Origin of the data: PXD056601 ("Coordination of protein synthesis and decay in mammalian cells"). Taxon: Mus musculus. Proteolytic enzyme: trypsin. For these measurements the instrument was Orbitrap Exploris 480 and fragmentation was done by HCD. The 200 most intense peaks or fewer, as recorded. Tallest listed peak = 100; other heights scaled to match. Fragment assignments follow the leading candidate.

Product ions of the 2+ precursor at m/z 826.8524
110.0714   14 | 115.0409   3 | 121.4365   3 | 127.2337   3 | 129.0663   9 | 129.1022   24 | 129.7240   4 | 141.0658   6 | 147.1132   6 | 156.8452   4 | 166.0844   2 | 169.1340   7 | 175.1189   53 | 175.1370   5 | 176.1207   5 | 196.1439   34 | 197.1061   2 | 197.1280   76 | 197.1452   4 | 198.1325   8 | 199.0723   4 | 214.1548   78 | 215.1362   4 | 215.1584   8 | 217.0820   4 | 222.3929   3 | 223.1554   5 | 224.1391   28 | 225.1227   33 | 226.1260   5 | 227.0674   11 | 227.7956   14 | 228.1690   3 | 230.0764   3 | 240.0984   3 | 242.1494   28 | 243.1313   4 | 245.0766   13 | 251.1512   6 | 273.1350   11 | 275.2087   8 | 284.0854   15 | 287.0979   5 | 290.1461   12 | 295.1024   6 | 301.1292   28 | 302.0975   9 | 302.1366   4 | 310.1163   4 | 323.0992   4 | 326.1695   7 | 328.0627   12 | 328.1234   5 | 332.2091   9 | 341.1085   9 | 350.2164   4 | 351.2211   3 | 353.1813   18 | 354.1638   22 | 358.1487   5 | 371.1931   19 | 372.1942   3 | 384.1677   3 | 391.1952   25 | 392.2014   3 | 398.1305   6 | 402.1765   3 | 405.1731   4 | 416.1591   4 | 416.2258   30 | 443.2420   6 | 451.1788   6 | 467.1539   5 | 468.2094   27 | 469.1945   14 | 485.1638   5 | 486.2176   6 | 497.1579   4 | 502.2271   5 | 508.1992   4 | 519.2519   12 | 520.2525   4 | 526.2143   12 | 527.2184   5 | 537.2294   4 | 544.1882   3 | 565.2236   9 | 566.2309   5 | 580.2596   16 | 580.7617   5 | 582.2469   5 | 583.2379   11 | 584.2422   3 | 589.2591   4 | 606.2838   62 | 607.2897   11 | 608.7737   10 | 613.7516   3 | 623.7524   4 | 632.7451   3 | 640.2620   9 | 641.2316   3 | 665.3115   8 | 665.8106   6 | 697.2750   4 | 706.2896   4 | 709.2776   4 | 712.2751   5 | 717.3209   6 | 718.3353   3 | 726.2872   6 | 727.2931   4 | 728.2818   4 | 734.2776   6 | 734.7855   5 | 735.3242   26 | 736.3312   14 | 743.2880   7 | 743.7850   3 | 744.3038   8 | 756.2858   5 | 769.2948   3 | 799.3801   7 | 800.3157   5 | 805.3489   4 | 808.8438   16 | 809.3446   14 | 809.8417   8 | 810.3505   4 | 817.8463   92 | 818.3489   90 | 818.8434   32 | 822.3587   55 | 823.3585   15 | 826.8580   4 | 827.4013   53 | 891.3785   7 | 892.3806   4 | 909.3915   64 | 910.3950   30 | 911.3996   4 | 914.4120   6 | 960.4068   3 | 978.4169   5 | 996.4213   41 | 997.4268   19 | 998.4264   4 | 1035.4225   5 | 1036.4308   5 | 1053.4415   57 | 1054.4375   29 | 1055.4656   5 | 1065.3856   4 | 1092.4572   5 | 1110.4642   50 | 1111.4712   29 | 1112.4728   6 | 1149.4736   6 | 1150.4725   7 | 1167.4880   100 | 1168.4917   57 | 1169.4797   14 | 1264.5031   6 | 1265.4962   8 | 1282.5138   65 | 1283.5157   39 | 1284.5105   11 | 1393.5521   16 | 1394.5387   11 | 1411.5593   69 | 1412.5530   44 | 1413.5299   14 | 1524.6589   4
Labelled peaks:
1167.4880 → y12
817.8463 → prec-H2O²⁺
818.3489 → prec-H2O²⁺+i
214.1548 → a2
1411.5593 → y14
1282.5138 → y13
909.3915 → y8
606.2838 → y5
1168.4917 → y12+i
1053.4415 → y10
822.3587 → y7
175.1189 → y1
1110.4642 → y11
1412.5530 → y14+i
996.4213 → y9
1283.5157 → y13+i
225.1227 → b2-NH3
818.8434 → prec-H2O²⁺+2i
910.3950 → y8+i
1111.4712 → y11+i
1054.4375 → y10+i
224.1391 → b2-H2O
242.1494 → b2
468.2094 → b4-H2O
735.3242 → y6
391.1952 → y3
354.1638 → b3-NH3
997.4268 → y9+i
371.1931 → b3
353.1813 → b3-H2O
1393.5521 → y14-H2O
284.0854 → internal-EN(deam)G-H2O
823.3585 → y7+i
469.1945 → b4-NH3
736.3312 → y6+i
245.0766 → internal-EN(deam)
519.2519 → y4
526.2143 → b5-NH3
290.1461 → y2
1394.5387 → y14-NH3
607.2897 → y5+i
583.2379 → b6-NH3
1284.5105 → y13+2i
227.0674 → internal-EN(deam)-H2O
302.0975 → internal-EN(deam)G
640.2620 → b7-NH3
1265.4962 → y13-NH3
215.1584 → a2+i
891.3785 → y8-H2O
1150.4725 → y12-H2O+i
1149.4736 → y12-H2O
486.2176 → b4
1112.4728 → y11+2i
1264.5031 → y13-H2O
717.3209 → y6-H2O
527.2184 → b5-NH3+i
1092.4572 → y11-H2O
287.0979 → internal-N(deam)GGG
582.2469 → b6-H2O
176.1207 → y1+i
226.1260 → b2-NH3+i
978.4169 → y9-H2O
502.2271 → y4-NH3
697.2750 → y14-H2O²⁺
217.0820 → internal-SE
826.8580 → prec²⁺
911.3996 → y8+2i
199.0723 → internal-SE-H2O
998.4264 → y9+2i
892.3806 → y8-H2O+i
589.2591 → y5-NH3
520.2525 → y4+i
230.0764 → internal-N(deam)GG
392.2014 → y3+i
584.2422 → b6-NH3+i
372.1942 → b3+i
Top candidate: QLEN(deam)GGGSSSESQTDR
Certainty: 99%
Chemical formula: C62H101N21O32; Calculated mass: 1651.6922 Da; Mass error: -1.2 ppm; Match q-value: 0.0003; Protein: Nuclear pore complex protein Nup50 (Nup50, Q9JIH2); Residues the ladder does not order: Q1-L2